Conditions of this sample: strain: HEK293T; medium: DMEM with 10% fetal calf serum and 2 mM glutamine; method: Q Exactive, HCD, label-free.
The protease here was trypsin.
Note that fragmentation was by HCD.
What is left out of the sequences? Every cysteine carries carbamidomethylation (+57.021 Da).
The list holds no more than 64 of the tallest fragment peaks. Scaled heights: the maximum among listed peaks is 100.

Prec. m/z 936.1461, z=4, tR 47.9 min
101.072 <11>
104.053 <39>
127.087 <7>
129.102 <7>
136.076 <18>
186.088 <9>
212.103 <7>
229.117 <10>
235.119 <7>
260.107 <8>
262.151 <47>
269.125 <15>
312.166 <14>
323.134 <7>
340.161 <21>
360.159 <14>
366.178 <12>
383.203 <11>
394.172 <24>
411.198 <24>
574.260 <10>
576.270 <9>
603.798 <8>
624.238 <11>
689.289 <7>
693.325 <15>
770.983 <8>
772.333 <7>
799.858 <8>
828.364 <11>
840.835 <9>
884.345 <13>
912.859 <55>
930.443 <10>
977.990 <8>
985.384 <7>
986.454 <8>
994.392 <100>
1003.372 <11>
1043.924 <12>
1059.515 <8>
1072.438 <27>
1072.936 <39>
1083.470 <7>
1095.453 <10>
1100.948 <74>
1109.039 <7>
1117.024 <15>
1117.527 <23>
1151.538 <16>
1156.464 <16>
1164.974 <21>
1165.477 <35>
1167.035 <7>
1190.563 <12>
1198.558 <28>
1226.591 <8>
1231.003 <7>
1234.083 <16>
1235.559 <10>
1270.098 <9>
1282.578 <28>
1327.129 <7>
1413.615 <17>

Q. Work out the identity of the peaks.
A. [(262.151, "y2"), (624.238, "y5"), (1003.372, "y8"), (840.835, "y14 2+"), (884.345, "y15 2+"), (912.859, "y16 2+"), (994.392, "y17 2+"), (1043.924, "y18 2+"), (1072.438, "y19 2+"), (1100.948, "y20 2+"), (1164.974, "y21 2+"), (229.117, "b2"), (360.159, "b3"), (1151.538, "b10"), (576.270, "b10 2+"), (1282.578, "b11"), (1413.615, "b12"), (799.858, "b14 2+"), (828.364, "b15 2+"), (260.107, "y4-H2O 2+"), (985.384, "y8-H2O"), (1156.464, "y21-NH3 2+"), (186.088, "int. QG"), (235.119, "int. PH"), (101.072, "immonium Q"), (104.053, "immonium M"), (136.076, "immonium Y"), (1072.936, "y19 2+ M+1"), (1165.477, "y21 2+ M+1")]

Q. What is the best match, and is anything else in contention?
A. LDMVPHLETDMMQGGVYGSGGERYDSYESCDSR (prob. 99%)

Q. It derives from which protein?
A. A-kinase anchor protein 8-like (AKAP8L, Q9ULX6), residues 99 to 131.